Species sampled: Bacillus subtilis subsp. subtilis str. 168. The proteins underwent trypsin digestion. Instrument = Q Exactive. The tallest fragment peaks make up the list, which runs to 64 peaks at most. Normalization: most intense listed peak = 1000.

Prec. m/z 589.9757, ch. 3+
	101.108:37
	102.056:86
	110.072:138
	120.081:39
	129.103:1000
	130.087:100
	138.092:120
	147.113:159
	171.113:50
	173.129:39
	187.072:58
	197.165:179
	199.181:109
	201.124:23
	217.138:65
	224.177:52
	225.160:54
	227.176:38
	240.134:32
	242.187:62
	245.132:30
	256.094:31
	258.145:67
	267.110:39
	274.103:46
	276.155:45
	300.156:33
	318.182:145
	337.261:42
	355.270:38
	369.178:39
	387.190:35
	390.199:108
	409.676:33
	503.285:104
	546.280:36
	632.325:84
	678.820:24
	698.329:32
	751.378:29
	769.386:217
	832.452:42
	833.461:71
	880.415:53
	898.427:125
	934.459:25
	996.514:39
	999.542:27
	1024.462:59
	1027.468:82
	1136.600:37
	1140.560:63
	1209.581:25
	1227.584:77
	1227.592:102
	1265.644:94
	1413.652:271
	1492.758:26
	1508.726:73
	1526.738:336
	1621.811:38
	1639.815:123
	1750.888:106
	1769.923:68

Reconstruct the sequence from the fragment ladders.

Converting the precursor at m/z 589.9757 (3+) to neutral mass gives 1766.905 Da.

From a start of water plus a proton (19.018), the y ions read from the C-terminal end:
y1 147.113: +128.095 = K
y2 276.155: +129.042 = E
y3 390.199: +114.044 = N
y4 503.285: +113.086 = L/I
y5 632.325: +129.040 = E
y6 769.386: +137.061 = H
y7 898.427: +129.041 = E
y8 1027.468: +129.041 = E
y9 1140.560: +113.092 = L/I
y10 1227.584: +87.024 = S
y? 1413.652: +186.068 = a gap (could be W, or A + D, or E + G, in either order)
y? 1526.738: +113.086 = L/I
y? 1639.815: +113.077 = L/I
Gap between the last y ion and the whole peptide (MH+): 128.10 = K

b ladder, starting at 1.007 for a proton, read from the N-terminus:
b2 242.187: +241.180 = a gap (could be K + L/I, in either order)
b3 355.270: +113.083 = L/I
b? 999.542: +644.272 = a stretch that the mass alone does not identify
b? 1136.600: +137.058 = H
b? 1265.644: +129.044 = E
b? 1492.758: +227.114 = a gap (could be L/I + N, or Q + V, in either order)
b? 1621.811: +129.053 = E
Final b -> MH+ less water: 128.09 = K

The steps fix KLL[gap 186.068]SLEEHELNEK, where a mass stands for residues that they leave open. L stands for leucine or isoleucine, which have the same mass.

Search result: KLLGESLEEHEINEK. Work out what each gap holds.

186.068 = GE (calculated 186.064)
The whole peptide comes to 1766.905 Da, against 1766.905 measured.

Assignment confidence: 0.99
Annotated peaks:
y1-H2O: 129.10
y13: 1526.74
y12: 1413.65
y6: 769.39
y1: 147.11
imm. H: 110.07
y7: 898.43
y14: 1639.82
int(LL-CO): 199.18
y3: 390.20
y4: 503.29
y1-NH3: 130.09
b11: 1265.64
imm. E: 102.06
y5: 632.33
y8: 1027.47
y10: 1227.58
y13-H2O: 1508.73
y2-H2O: 258.15
y9: 1140.56
b2: 242.19
int(GE): 187.07
b2-NH3: 225.16
y7-H2O: 880.42
b2-H2O: 224.18
int(LG): 171.11
int(GES): 274.10
y2: 276.16
b3-H2O: 337.26
int(SL-CO): 173.13
int(EH): 267.11
b14: 1621.81
int(LL): 227.18
b3: 355.27
a1: 101.11
b10: 1136.60
int(LGES): 387.19
int(LGE): 300.16
y12-H2O²⁺: 698.33
int(GES-H2O): 256.09
y6-H2O: 751.38
b9: 999.54
b13: 1492.76
y10-H2O: 1209.58
y11²⁺: 678.82
int(SL): 201.12